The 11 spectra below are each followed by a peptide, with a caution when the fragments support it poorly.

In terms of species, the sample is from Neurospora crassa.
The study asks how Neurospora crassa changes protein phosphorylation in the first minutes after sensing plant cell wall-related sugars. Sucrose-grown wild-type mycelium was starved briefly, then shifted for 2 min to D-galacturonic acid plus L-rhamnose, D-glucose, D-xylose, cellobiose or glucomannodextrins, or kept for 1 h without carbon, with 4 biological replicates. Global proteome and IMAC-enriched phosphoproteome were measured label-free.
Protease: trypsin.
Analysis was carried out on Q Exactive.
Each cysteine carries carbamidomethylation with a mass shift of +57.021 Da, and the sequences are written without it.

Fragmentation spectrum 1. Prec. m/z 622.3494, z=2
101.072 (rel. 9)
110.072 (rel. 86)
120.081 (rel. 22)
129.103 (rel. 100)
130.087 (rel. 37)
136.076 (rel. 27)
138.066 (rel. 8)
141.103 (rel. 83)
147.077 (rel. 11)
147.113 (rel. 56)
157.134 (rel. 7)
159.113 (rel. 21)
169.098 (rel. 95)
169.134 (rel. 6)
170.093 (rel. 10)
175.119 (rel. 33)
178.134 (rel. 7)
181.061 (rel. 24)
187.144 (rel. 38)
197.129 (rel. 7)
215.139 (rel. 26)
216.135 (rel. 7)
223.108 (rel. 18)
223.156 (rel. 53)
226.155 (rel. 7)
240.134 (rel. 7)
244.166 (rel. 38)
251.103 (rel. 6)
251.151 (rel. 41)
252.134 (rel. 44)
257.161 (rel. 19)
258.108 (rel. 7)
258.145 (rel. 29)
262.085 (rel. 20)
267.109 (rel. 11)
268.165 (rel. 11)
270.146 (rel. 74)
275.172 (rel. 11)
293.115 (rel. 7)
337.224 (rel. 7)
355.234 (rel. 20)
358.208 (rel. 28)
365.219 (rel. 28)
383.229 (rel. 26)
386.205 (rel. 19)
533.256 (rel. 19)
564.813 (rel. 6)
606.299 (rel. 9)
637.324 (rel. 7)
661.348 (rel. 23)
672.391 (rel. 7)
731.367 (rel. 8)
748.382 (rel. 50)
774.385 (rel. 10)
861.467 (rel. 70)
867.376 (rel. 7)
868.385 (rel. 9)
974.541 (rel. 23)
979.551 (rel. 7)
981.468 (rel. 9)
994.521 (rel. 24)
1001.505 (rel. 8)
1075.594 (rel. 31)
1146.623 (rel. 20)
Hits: {"PATLLSKEEQK": "almost certain, 99%"}
Fragment annotation: 147.113 y1 | 275.172 y2 | 533.256 y4 | 661.348 y5 | 748.382 y6 | 861.467 y7 | 974.541 y8 | 1075.594 y9 | 1146.623 y10 | 169.098 b2 | 270.146 b3 | 383.229 b4 | 129.103 y1-H2O | 130.087 y1-NH3 | 257.161 y2-H2O | 258.145 y2-NH3 | 386.205 y3-H2O | 731.367 y6-NH3 | 564.813 y10-H2O++ | 252.134 b3-H2O | 365.219 b4-H2O | 141.103 a2 | 355.234 a4 | 187.144 int(TL-CO) | 197.129 int(TL-H2O) | 215.139 int(TL) | 216.135 int(SK) | 258.108 int(EQ) | 101.072 imm. Q

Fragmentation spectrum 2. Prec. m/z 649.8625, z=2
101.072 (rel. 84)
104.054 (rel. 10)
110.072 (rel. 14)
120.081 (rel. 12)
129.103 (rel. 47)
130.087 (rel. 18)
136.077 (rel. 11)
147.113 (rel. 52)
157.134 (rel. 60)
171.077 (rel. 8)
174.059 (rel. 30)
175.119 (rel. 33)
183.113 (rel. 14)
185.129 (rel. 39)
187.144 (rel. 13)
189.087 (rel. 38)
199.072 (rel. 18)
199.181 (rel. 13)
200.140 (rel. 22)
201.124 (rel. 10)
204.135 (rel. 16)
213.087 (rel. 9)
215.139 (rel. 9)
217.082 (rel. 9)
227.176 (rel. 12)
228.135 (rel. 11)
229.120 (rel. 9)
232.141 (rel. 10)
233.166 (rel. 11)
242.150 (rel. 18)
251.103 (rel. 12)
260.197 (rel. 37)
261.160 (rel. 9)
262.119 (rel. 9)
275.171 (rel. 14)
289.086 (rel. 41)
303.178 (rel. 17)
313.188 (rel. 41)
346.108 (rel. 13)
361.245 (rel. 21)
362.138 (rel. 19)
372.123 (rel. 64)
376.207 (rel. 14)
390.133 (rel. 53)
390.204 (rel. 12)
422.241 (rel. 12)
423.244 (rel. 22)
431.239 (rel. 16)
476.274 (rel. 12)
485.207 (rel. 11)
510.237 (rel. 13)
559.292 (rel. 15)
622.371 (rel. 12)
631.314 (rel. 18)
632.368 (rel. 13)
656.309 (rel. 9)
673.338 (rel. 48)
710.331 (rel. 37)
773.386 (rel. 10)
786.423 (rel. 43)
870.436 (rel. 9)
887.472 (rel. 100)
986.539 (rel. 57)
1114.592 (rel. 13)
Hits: unidentified

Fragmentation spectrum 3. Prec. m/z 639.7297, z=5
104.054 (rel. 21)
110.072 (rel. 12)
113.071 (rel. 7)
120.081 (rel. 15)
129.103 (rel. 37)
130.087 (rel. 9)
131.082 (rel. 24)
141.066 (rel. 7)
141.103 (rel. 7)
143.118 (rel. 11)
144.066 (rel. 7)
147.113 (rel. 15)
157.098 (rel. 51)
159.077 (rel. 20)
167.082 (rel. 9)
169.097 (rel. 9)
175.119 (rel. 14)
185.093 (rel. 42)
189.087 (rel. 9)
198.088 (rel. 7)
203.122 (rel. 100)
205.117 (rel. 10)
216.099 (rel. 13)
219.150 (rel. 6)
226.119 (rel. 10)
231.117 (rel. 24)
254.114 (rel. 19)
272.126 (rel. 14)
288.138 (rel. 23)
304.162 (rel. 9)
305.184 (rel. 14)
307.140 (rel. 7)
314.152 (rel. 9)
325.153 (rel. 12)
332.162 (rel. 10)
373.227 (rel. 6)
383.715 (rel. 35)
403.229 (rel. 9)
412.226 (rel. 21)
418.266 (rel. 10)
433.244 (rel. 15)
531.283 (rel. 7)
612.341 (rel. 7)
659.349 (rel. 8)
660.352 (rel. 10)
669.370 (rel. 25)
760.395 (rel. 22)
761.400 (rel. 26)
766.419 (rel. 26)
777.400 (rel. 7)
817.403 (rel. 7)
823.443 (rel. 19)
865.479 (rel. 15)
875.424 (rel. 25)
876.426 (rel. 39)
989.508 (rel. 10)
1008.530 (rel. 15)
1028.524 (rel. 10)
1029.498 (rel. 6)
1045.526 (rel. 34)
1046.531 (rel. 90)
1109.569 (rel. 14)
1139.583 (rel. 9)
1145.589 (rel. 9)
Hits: {"SPSAGTGGSGSGRPAVANKPSFLTGGAGPGGHLSAK isolated at M+2": "more likely than not, 80%", "SPSAGTGGSGSGRPAVAN(+0.98)KPSFLTGGAGPGGHLSAK isolated at M+1": "less likely, 10%"}
Fragment annotation (top candidate): 147.113 y1 | 305.184 y3 | 418.266 y4 | 612.341 y6 | 669.370 y7 | 766.419 y8 | 383.715 y8++ | 823.443 y9 | 412.226 y9++ | 1008.530 y12 | 1109.569 y13 | 777.400 y17++ | 185.093 b2 | 272.126 b3 | 129.103 y1-H2O | 130.087 y1-NH3 | 167.082 b2-H2O | 254.114 b3-H2O | 325.153 b4-H2O | 157.098 a2 | 198.088 int(SAG-H2O) | 216.099 int(SAG) | 226.119 int(AGP) | 314.152 int(PSF-H2O) | 332.162 int(PSF) | 110.072 imm. H | 120.081 imm. F

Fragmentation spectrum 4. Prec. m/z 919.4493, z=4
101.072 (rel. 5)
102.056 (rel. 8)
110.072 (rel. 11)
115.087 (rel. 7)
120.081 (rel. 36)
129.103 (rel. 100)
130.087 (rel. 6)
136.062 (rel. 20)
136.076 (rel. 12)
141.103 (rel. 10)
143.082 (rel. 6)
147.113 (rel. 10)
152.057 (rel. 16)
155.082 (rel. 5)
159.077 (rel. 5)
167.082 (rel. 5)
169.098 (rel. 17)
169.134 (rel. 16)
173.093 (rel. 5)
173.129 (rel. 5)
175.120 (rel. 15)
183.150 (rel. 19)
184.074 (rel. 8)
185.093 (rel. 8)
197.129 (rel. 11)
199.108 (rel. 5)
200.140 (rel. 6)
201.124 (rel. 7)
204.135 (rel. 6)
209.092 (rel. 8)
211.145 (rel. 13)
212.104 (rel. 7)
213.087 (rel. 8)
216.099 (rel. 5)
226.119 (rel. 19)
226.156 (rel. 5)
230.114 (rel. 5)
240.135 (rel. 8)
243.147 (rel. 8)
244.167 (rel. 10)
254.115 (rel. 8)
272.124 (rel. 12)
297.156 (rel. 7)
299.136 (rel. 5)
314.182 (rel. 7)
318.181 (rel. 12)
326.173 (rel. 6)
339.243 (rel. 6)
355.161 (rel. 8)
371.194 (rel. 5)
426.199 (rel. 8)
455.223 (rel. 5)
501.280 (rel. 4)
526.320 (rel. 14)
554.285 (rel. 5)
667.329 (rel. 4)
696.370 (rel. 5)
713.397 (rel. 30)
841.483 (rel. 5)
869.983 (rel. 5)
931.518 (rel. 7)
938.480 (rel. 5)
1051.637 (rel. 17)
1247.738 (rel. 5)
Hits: {"NKASATDSANESESAAAKPQEAST(+79.97)PVPIKPQAVNGK isolated at M+1": "less likely, 25%", "NKASATDS(+79.97)ANESESAAAKPQEASTPVPIKPQAVNGK isolated at M+1": "less likely, 15%", "NKASATDSANESESAAAKPQEAS(+79.97)TPVPIKPQAVNGK isolated at M+1": "less likely, 10%", "NKASATDSANES(+79.97)ESAAAKPQEASTPVPIKPQAVNGK isolated at M+1": "less likely, 10%"}
Fragment annotation (top candidate): 147.113 y1 | 204.135 y2 | 318.181 y3 | 713.397 y7 | 841.483 y8 | 1051.637 y10 | 526.320 y10++ | 1247.738 y12 | 243.147 b2 | 314.182 b3 | 129.103 y1-H2O | 130.087 y1-NH3 | 696.370 y7-NH3 | 226.119 b2-NH3 | 297.156 b3-NH3 | 455.223 b5-NH3 | 212.104 int(ASA-H2O) | 230.114 int(ASA) | 339.243 int(PIK) | 355.161 int(PQE) | 426.199 int(PQEA) | 101.072 imm. Q | 102.056 imm. E

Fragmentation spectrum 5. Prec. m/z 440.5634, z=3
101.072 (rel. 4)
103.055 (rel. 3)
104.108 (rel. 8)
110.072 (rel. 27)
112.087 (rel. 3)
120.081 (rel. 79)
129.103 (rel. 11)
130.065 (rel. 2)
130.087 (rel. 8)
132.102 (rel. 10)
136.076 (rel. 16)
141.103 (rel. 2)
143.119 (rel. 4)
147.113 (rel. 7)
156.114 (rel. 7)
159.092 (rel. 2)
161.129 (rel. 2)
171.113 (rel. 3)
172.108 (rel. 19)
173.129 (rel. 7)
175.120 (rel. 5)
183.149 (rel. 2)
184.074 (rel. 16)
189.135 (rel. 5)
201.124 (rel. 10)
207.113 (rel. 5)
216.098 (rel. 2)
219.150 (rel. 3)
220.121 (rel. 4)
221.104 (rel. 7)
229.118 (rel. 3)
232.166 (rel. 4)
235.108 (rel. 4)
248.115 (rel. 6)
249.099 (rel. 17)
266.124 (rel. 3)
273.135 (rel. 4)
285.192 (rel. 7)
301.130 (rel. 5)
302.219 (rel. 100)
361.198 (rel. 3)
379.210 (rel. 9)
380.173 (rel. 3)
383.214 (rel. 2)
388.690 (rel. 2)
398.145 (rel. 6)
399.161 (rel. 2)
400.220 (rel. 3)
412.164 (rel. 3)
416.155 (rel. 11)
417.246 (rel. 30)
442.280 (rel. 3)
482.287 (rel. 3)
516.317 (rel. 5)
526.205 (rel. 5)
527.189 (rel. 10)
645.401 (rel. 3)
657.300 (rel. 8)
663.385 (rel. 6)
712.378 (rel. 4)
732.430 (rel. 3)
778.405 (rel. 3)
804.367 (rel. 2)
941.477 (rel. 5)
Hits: {"LQHYDFVDLR(+14.02)": "highly likely, 90%"}
Fragment annotation: 189.135 y1 | 302.219 y2 | 417.246 y3 | 516.317 y4 | 663.385 y5 | 778.405 y6 | 941.477 y7 | 379.210 b3 | 657.300 b5 | 804.367 b6 | 172.108 y1-NH3 | 285.192 y2-NH3 | 400.220 y3-NH3 | 361.198 b3-H2O | 201.124 int(DL-CO) | 229.118 int(DL) | 266.124 int(QH) | 273.135 int(HY-CO) | 301.130 int(HY) | 416.155 int(HYD) | 101.072 imm. Q | 110.072 imm. H | 120.081 imm. F | 136.076 imm. Y

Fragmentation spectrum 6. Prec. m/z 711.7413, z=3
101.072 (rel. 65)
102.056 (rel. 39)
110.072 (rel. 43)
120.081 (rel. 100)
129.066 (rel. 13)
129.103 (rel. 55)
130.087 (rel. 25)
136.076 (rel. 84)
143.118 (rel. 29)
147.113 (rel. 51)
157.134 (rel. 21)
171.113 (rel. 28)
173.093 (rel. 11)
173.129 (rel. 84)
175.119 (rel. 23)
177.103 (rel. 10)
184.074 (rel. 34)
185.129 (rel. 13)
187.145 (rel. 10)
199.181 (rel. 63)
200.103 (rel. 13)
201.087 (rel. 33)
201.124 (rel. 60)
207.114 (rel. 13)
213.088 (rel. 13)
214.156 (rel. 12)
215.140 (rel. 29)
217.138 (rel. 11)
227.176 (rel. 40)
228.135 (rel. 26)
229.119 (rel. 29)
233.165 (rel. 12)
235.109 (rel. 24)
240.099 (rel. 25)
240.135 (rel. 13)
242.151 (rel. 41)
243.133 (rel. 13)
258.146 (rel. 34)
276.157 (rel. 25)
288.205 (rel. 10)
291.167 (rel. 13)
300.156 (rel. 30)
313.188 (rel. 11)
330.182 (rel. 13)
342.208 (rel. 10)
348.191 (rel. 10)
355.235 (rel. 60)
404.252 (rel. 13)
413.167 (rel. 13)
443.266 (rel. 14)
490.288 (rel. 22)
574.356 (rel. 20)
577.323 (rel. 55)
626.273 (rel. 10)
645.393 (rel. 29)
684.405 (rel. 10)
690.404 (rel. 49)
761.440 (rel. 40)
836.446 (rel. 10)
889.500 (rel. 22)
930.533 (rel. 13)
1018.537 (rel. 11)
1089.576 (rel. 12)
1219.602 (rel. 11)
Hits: {"LLQISFIDLAEQALSTLEK isolated at M+1": "highly likely, 90%"}
Fragment annotation: 147.113 y1 | 276.157 y2 | 490.288 y4 | 577.323 y5 | 690.404 y6 | 761.440 y7 | 889.500 y8 | 1018.537 y9 | 1089.576 y10 | 227.176 b2 | 355.235 b3 | 930.533 b8 | 129.103 y1-H2O | 130.087 y1-NH3 | 258.146 y2-H2O | 684.405 b6-H2O | 199.181 a2 | 300.156 int(DLA) | 313.188 int(QAL) | 330.182 int(ISF-H2O) | 348.191 int(ISF) | 101.072 imm. Q | 102.056 imm. E | 120.081 imm. F

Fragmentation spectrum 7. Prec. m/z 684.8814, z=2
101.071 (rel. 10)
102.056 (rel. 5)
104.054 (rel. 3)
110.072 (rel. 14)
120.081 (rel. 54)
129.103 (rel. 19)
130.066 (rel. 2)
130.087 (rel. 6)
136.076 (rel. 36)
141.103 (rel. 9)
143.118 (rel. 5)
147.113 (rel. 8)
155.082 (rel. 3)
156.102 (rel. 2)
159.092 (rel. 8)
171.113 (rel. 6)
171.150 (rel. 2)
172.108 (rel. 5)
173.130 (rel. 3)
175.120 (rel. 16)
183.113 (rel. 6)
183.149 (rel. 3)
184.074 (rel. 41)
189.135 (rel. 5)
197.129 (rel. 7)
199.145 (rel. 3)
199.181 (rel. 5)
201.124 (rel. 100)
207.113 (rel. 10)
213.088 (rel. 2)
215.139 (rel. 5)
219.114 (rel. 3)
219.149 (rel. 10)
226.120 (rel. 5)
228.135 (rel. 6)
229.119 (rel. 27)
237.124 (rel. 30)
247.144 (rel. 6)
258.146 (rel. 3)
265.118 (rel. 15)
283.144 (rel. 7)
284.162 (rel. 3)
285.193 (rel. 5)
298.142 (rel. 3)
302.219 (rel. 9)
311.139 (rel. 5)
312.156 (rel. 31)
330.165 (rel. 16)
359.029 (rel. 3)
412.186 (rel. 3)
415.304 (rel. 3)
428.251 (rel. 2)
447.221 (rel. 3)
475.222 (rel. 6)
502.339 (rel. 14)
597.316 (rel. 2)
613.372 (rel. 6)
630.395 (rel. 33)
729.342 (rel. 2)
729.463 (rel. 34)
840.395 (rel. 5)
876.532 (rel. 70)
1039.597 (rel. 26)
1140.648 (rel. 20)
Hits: {"DITYFVQSLLR(+14.02)": "highly likely, 90%"}
Fragment annotation: 189.135 y1 | 302.219 y2 | 415.304 y3 | 502.339 y4 | 630.395 y5 | 729.463 y6 | 876.532 y7 | 1039.597 y8 | 1140.648 y9 | 229.119 b2 | 330.165 b3 | 172.108 y1-NH3 | 285.193 y2-NH3 | 613.372 y5-NH3 | 312.156 b3-H2O | 475.222 b4-H2O | 201.124 a2 | 197.129 int(IT-H2O) | 215.139 int(IT) | 219.149 int(FV-CO) | 228.135 int(VQ) | 237.124 int(TY-CO) | 247.144 int(FV) | 265.118 int(TY) | 283.144 int(YF-CO) | 311.139 int(YF) | 412.186 int(TYF) | 428.251 int(VQSL) | 101.071 imm. Q | 120.081 imm. F | 136.076 imm. Y

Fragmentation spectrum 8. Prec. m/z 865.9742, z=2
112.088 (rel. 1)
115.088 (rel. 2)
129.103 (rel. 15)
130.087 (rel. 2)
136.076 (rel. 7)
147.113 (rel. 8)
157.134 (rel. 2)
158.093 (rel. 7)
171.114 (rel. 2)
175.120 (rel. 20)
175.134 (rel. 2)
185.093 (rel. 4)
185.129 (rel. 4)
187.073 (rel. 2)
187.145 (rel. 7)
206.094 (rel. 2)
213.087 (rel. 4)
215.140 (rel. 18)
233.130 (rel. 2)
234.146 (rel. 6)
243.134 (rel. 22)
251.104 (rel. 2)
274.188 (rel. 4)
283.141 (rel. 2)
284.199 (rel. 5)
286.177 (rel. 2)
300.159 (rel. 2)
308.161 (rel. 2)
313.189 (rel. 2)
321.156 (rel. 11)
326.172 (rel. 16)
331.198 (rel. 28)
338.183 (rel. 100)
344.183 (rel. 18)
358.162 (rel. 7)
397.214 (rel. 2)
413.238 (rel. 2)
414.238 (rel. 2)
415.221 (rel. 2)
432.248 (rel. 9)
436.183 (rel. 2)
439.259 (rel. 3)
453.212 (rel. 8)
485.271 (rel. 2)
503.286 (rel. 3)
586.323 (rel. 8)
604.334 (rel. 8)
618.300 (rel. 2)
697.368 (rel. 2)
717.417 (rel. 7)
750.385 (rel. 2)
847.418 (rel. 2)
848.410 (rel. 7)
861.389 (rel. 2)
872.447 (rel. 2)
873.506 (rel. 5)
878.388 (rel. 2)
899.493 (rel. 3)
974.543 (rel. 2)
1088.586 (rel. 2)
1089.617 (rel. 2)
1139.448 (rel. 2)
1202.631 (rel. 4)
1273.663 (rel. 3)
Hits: {"IETLANNTGVITATPSK isolated at M+1": "almost certain, 99%"}
Fragment annotation: 147.113 y1 | 234.146 y2 | 331.198 y3 | 432.248 y4 | 503.286 y5 | 604.334 y6 | 717.417 y7 | 873.506 y9 | 974.543 y10 | 1088.586 y11 | 1202.631 y12 | 1273.663 y13 | 243.134 b2 | 344.183 b3 | 129.103 y1-H2O | 130.087 y1-NH3 | 313.189 y3-H2O | 414.238 y4-H2O | 415.221 y4-NH3 | 485.271 y5-H2O | 586.323 y6-H2O | 326.172 b3-H2O | 439.259 b4-H2O | 215.140 a2 | 157.134 int(LA-CO) | 185.093 int(PS) | 185.129 int(LA) | 286.177 int(TLA)

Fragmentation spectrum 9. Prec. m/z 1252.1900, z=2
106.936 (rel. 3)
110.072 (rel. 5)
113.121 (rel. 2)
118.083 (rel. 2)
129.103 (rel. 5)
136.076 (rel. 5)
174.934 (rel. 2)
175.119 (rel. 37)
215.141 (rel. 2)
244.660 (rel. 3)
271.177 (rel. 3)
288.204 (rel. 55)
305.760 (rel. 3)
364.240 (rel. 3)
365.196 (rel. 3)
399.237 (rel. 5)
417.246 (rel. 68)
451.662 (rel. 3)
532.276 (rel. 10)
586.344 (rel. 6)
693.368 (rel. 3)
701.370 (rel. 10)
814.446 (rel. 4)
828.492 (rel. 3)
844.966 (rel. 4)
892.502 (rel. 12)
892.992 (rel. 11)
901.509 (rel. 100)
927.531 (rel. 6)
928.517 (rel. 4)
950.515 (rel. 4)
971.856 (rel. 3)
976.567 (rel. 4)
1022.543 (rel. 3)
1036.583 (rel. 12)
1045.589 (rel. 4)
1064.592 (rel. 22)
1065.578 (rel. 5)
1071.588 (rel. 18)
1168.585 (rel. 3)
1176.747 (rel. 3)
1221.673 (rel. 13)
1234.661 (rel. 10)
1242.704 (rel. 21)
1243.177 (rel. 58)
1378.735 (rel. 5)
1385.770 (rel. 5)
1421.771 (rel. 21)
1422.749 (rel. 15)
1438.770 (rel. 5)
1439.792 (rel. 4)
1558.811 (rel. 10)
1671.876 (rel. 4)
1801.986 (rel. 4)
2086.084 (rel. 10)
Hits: {"KQMVVDILHPNRPNISKDELR isolated at M+1": "almost certain, 99%"}
Fragment annotation: 175.119 y1 | 288.204 y2 | 417.246 y3 | 532.276 y4 | 1071.588 y9 | 1438.770 y12 | 844.966 y14++ | 1801.986 y15 | 901.509 y15++ | 586.344 b5 | 701.370 b6 | 814.446 b7 | 927.531 b8 | 1064.592 b9 | 2086.084 b18 | 271.177 y2-NH3 | 399.237 y3-H2O | 1421.771 y12-NH3 | 1558.811 y13-NH3 | 1671.876 y14-NH3 | 892.502 y15-H2O++ | 892.992 y15-NH3++ | 950.515 y16-NH3++ | 1243.177 parent-NH3++ | 110.072 imm. H

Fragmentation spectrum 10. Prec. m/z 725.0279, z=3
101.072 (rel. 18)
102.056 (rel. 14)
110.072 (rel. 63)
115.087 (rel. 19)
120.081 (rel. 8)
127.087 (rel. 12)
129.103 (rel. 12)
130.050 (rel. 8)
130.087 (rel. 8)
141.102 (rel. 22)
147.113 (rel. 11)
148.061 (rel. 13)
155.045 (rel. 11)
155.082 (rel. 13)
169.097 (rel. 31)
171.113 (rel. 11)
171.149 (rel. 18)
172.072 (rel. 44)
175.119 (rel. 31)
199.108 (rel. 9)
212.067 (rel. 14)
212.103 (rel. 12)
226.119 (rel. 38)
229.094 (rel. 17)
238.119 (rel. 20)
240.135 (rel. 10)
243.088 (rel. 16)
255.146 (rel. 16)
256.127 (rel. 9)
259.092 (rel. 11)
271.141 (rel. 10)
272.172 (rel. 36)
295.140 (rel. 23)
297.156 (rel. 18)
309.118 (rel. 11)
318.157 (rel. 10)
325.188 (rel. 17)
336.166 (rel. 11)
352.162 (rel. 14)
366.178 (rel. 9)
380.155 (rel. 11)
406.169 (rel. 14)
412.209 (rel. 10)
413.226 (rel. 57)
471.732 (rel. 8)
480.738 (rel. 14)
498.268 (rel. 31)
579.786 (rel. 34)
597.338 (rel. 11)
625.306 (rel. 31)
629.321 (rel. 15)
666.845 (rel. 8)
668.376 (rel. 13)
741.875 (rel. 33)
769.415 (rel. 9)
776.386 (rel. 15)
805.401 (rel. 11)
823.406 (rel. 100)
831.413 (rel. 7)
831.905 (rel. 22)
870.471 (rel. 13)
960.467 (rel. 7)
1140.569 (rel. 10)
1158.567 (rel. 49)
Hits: {"LGPSSPSLEPAS(+79.97)VTTAVPEPR isolated at M+1": "about even, 45%", "LGPSS(+79.97)PSLEPASVTTAVPEPR isolated at M+1": "less likely, 25%", "LGPSSPS(+79.97)LEPASVTTAVPEPR isolated at M+1": "less likely, 10%", "LGPS(+79.97)SPSLEPASVTTAVPEPR isolated at M+1": "less likely, 5%"}
Fragment annotation (top candidate): 175.119 y1 | 272.172 y2 | 498.268 y4 | 597.338 y5 | 668.376 y6 | 769.415 y7 | 870.471 y8 | 171.113 b2 | 255.146 y2-NH3 | 102.056 imm. E

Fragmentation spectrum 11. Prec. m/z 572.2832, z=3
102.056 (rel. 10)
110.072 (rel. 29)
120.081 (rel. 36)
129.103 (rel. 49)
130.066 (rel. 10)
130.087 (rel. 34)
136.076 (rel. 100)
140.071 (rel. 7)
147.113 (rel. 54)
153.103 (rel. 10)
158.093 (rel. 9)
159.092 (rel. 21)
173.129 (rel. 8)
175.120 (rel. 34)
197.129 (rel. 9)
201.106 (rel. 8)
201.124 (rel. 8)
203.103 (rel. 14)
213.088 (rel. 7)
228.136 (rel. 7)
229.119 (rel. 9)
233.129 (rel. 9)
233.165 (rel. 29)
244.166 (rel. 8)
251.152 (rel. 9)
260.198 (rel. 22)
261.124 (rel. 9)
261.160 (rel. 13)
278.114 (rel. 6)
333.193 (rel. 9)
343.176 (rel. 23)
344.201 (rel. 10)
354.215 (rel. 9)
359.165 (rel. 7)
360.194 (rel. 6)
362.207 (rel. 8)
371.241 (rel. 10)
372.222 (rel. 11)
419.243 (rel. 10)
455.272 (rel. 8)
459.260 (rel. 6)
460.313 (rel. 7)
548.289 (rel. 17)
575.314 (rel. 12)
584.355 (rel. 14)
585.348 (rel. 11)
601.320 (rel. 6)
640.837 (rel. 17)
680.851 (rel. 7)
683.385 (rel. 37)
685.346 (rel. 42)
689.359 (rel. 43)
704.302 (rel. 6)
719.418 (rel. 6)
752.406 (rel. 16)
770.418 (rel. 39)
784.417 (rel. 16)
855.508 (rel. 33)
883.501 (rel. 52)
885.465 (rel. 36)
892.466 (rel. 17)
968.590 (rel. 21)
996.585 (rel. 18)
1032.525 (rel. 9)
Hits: {"SSYPMTRPGYLTWR": "more likely than not, 80%"}
Fragment annotation: 175.120 y1 | 892.466 y7 | 575.314 y9++ | 640.837 y10++ | 689.359 y11++ | 158.093 y1-NH3 | 680.851 y11-NH3++ | 136.076 imm. Y | 159.092 imm. W